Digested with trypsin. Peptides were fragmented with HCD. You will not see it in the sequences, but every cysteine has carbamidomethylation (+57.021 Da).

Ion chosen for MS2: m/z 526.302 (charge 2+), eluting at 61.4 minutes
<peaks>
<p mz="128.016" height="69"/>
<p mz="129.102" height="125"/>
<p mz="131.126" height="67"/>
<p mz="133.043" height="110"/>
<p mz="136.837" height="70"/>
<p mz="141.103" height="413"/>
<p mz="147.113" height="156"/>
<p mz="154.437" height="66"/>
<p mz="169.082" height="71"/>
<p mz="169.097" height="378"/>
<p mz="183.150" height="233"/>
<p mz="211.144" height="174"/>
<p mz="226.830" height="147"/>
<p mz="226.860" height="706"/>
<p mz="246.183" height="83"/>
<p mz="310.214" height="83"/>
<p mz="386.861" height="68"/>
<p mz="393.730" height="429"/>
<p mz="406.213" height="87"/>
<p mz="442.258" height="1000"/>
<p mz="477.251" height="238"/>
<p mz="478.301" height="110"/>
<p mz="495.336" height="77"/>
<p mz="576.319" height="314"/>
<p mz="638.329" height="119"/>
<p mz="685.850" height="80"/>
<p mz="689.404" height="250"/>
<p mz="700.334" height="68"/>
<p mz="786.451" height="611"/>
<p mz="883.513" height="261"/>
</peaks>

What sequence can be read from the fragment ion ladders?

The neutral mass of the precursor (m/z 526.302, 2+) is 1050.589 Da.

The y-ion series, read from the C-terminus, with a start of 19.018 (water plus a proton):
y1 147.113: +128.095 = K
y2 246.183: +99.070 = V
y3 406.213: +160.030 = C(+57.02)
y4 477.251: +71.038 = A
y5 576.319: +99.068 = V
y6 689.404: +113.085 = L/I
y7 786.451: +97.047 = P
y8 883.513: +97.062 = P
Step from the last y ion to MH+: 168.08 = a gap that may be A + P (this step gives no order)

From these steps alone: <168.08>PPLVACVK. Leu and Ile weigh the same, so both are written L.

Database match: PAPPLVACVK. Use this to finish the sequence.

168.08 = PA (calculated 168.090)
The whole peptide comes to 1050.590 Da, against 1050.589 measured.

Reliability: confident
Peak annotations: 442.258 [y8++] | 786.451 [y7] | 393.730 [y7++] | 141.103 [a2] | 169.097 [b2] | 576.319 [y5] | 883.513 [y8] | 689.404 [y6] | 477.251 [y4] | 183.150 [internal-PL-CO] | 211.144 [internal-PL] | 147.113 [y1] | 129.102 [y1-H2O] | 133.043 [imm(C(cam))] | 478.301 [internal-PPLVA] | 406.213 [y3] | 310.214 [internal-PLV] | 246.183 [y2]